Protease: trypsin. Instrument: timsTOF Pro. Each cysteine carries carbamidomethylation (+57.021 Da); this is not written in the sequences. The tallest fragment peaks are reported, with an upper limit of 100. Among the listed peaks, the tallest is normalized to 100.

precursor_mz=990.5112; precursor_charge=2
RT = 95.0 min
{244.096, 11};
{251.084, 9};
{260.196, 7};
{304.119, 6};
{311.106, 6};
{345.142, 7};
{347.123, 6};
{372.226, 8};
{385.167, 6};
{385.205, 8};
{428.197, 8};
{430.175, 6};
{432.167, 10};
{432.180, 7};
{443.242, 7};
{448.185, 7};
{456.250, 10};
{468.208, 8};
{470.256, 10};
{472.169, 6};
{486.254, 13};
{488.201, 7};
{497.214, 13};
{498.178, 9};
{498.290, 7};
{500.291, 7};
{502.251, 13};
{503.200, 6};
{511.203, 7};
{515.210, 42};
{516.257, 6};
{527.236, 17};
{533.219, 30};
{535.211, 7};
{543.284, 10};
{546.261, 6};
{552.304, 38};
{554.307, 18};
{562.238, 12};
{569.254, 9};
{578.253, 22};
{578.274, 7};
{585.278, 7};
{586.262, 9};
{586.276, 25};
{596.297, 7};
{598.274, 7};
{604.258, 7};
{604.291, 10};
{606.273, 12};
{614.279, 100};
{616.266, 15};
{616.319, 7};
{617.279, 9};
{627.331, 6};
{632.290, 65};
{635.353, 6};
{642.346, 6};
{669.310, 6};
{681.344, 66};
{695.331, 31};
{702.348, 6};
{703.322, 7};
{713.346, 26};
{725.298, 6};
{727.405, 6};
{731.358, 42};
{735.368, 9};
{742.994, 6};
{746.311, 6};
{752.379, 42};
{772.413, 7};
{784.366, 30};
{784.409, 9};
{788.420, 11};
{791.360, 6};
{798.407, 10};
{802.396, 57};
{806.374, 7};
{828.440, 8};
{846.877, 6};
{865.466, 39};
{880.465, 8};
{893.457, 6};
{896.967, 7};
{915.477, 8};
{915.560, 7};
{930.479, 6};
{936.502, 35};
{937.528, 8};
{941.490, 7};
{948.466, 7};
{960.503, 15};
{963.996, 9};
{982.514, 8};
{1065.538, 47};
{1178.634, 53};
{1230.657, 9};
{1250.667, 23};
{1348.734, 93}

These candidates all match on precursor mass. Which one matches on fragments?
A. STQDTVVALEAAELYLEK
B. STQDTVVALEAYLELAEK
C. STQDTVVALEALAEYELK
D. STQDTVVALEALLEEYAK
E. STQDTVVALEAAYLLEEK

Candidate C: STQDTVVALEALAEYELK. Ion matches (b and y): 12 for A, 11 for B, 15 for C, 12 for D and 11 for E.

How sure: confident
Peaks accounted for:
m/z 260.196: y2
m/z 345.142: internal TQD
m/z 385.205: internal ALEA
m/z 432.167: b4
m/z 515.210: b5-H2O
m/z 533.219: b5
m/z 552.304: y4
m/z 604.291: a6
m/z 614.279: b6-H2O
m/z 632.290: b6
m/z 681.344: y5
m/z 713.346: b7-H2O
m/z 731.358: b7
m/z 735.368: y6-NH3
m/z 752.379: y6
m/z 802.396: b8
m/z 865.466: y7
m/z 915.477: b9
m/z 936.502: y8
m/z 1065.538: y9
m/z 1178.634: y10
m/z 1348.734: y12